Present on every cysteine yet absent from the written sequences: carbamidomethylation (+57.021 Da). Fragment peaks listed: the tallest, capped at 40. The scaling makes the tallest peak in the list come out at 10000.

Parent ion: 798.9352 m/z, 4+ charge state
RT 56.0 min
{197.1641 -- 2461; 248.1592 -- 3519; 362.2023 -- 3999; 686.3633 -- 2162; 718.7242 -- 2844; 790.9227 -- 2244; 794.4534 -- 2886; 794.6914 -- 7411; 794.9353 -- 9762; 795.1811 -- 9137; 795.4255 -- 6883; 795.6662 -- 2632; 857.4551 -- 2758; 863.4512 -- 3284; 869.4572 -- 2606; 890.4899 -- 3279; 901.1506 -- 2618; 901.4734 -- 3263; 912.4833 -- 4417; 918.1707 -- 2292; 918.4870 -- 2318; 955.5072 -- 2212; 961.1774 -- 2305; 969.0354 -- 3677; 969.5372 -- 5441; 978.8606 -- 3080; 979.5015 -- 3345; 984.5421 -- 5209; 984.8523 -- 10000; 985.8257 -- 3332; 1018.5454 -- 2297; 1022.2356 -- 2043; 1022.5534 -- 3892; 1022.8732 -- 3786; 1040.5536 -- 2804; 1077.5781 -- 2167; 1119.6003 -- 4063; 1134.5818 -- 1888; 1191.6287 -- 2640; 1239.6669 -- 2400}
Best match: KIAEQELLDASERVQLLHTQNTSLINTK, strong
Mods: none | Monoisotopic mass: 3191.7150 Da | Precursor mass error: -1.0 ppm | Share of listed intensity explained: 31% | Bond coverage: 9 of 27 | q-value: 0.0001
Interpreted peaks:
  248.1592 y2
  362.2023 y3
  795.4255 b7-NH3
  890.4899 y8
  912.4833 b16 2+
  969.0354 b17 2+
  969.5372 b17 2+ isotope
  1018.5454 y9
  1022.5534 b9-H2O
  1040.5536 b9
  1119.6003 y10
  1134.5818 y20 2+

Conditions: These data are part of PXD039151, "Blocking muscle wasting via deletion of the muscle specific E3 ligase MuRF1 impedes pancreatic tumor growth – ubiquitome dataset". Source organism: Mus musculus. Sample details: material: tibialis anterior muscle (pooled); extract: diGly (K-ε-GG) ubiquitin remnant peptide enrichment. Digestion enzyme: trypsin. Tandem mass spectra were obtained on Orbitrap Fusion Lumos by means of HCD fragmentation.